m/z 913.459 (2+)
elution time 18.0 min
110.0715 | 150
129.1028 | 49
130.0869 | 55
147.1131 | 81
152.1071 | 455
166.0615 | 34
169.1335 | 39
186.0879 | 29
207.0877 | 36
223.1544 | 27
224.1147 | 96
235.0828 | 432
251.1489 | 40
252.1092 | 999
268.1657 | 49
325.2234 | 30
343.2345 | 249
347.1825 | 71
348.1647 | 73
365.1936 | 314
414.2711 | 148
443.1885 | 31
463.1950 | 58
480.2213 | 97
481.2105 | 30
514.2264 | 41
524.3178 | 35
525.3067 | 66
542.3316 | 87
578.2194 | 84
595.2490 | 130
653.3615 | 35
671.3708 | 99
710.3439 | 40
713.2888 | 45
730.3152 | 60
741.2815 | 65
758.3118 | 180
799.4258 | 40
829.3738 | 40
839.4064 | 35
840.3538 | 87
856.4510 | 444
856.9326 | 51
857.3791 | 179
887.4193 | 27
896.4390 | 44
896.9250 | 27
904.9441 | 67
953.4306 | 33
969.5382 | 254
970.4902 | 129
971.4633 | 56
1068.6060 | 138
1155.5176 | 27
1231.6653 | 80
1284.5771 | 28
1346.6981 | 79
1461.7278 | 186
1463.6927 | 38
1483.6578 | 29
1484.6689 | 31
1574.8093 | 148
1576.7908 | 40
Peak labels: 147.1131 y1, 343.2345 y2, 414.2711 y3, 542.3316 y4, 671.3708 y5, 799.4258 y6, 856.4510 y7, 969.5382 y8, 1068.6060 y9, 1231.6653 y10, 1346.6981 y11, 1461.7278 y12, 1574.8093 y13, 252.1092 b2, 365.1936 b3, 480.2213 b4, 595.2490 b5, 758.3118 b6, 857.3791 b7, 1284.5771 b11, 129.1028 y1-H2O, 130.0869 y1-NH3, 325.2234 y2-H2O, 524.3178 y4-H2O, 525.3067 y4-NH3, 653.3615 y5-H2O, 235.0828 b2-NH3, 347.1825 b3-H2O, 348.1647 b3-NH3, 463.1950 b4-NH3, 578.2194 b5-NH3, 741.2815 b6-NH3, 840.3538 b7-NH3, 953.4306 b8-NH3, 224.1147 a2, 730.3152 a6, 904.9441 prec-NH3++, 186.0879 int(GQ), 223.1544 int(HL-CO), 251.1489 int(HL), 268.1657 int(AK[+68.0262]), 443.1885 int(GQEQ), 110.0715 immonium H
Best hit: NHLDDYVIGQEQAK[+68.0262]K - 99%
PTMs: crotonylation on K14
Chemical formula: C80H124N22O27
Cleavages seen: 13 of 14
Species: Escherichia coli
Precursor neutral mass: 1824.903 Da

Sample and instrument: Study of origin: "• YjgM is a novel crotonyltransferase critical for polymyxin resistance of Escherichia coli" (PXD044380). Species of origin: Escherichia coli. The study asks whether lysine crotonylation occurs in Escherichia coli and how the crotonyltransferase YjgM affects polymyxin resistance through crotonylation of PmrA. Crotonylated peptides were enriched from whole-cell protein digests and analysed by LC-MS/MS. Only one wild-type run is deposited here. Recorded for this sample: material: whole-cell protein; genotype: wild type; extract: crotonyl-lysine peptide enrichment. Enzyme: trypsin. Spectra from Q Exactive, fragmentation method HCD.